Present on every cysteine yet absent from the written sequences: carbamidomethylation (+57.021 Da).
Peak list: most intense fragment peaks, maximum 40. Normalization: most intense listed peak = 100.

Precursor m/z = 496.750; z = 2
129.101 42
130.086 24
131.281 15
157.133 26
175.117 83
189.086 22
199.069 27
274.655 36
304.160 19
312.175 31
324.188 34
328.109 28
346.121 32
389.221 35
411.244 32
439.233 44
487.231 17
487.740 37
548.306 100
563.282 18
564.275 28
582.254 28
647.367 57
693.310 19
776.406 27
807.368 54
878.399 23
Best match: DTEVHVHR
ID confidence: 0.99
Competing matches: nothing close
Mods: none; Elemental formula: C41H65N15O14; Intensity explained: 66%; Bond coverage: 7 of 7; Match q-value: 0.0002; Precursor neutral mass: 991.485 Da; Order not fixed by the main ion series: none
Matched peaks: [(175.117, "y1"), (189.086, "a2"), (199.069, "b2-H2O"), (274.655, "y4^2"), (312.175, "y2"), (324.188, "y5^2"), (328.109, "b3-H2O"), (346.121, "b3"), (411.244, "y3"), (439.233, "y7^2"), (487.740, "p-H2O^2"), (548.306, "y4"), (582.254, "b5"), (647.367, "y5"), (776.406, "y6")]

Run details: Proteins were cut into peptides with trypsin. MS/MS on Orbitrap Exploris 480, fragmentation by HCD.